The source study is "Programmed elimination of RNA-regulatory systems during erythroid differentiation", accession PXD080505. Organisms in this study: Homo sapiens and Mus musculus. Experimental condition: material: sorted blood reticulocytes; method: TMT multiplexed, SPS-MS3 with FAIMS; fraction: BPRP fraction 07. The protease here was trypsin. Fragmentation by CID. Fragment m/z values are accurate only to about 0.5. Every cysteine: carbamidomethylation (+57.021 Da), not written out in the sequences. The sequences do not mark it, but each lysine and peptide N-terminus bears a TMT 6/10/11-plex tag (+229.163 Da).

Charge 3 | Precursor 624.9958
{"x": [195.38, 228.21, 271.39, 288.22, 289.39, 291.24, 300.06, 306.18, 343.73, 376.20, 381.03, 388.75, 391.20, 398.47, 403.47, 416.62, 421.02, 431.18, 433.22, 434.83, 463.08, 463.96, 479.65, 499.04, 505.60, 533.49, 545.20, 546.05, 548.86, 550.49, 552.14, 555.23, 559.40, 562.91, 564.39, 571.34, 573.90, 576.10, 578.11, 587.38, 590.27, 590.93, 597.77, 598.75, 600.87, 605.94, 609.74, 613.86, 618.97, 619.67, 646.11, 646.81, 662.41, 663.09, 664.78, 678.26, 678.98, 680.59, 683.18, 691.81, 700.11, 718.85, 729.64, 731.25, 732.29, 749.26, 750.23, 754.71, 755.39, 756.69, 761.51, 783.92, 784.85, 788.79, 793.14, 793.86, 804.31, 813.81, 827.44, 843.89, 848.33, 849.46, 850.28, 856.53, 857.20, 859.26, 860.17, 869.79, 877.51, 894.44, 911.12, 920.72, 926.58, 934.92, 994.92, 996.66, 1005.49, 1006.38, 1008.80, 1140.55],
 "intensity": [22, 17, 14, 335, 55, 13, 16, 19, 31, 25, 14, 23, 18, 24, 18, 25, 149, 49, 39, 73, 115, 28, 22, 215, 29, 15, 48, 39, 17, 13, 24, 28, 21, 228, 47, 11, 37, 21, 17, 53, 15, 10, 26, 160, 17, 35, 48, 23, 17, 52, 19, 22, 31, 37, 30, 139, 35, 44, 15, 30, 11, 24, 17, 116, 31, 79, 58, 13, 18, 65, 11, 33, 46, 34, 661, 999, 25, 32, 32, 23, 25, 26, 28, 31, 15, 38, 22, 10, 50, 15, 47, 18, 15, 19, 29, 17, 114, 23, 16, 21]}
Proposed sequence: AMLWHGAQAGAFDLR - secure, 99%
Precursor error: -0.6 ppm
Bonds covered: 9 of 14
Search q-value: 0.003
Observed mass: 1871.966 Da
Residues the ladder does not order: A1-L3, G10-A11, F12-D13, L14-R15
Matched peaks:
  288.22 y2+
  463.08 b6++
  499.04 b7++
  545.20 b3+
  562.91 b8++ or y11-H2O++
  598.75 b9++
  662.41 b11++
  664.78 y12++
  678.26 y6+
  731.25 b4+
  732.29 b4+ isotope
  749.26 y7+
  793.86 b13++
  877.51 y8+
  1005.49 y10+
  1006.38 y10+ isotope